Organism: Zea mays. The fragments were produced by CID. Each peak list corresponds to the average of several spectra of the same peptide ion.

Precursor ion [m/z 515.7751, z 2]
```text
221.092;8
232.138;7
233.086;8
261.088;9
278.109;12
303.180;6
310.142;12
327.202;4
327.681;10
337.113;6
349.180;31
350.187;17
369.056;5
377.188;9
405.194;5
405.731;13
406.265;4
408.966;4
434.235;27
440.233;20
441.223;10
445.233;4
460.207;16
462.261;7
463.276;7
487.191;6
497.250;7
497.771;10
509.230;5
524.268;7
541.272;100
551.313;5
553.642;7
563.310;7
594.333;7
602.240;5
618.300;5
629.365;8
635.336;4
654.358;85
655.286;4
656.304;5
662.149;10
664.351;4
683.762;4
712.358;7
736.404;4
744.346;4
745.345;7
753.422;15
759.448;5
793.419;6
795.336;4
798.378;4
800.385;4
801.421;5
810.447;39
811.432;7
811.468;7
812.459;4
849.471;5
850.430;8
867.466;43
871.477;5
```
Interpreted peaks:
y5 541.272
y6 654.358
y9 867.466
y8 810.447
a4 349.180
y9^2+ 434.235
y4 440.233
y7 753.422
y8^2+ 405.731
int. THA 310.142
b3 278.109
y6^2+ 327.681
b4 377.188
y9-17 850.430
b2 221.092
y2 232.138
y5-17 524.268
y8-17 793.419
y3 303.180
y9-18 849.471
y7-17 736.404
int. GGVL 327.202
Proposed peptide: YGGVLTHAGR - 99%
Mods: none; Elemental formula: C45H71N15O13; Share of listed intensity explained: 64%; Stretches of unproven order: G9-R10